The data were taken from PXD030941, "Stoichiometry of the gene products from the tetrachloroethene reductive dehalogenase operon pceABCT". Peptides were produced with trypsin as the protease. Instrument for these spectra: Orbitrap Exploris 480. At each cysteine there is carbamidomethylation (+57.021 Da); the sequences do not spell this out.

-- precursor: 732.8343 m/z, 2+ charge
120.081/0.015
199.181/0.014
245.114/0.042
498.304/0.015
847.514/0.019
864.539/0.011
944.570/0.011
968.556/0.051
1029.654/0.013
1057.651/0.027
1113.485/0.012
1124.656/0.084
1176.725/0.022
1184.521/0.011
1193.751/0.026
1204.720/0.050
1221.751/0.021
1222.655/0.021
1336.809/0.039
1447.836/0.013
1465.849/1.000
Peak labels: 1113.485 (b9), 1184.521 (b10), 120.081 (imm(F))
ID: LEDLHQDFDAVY
Match probability: 0.60
Next best: none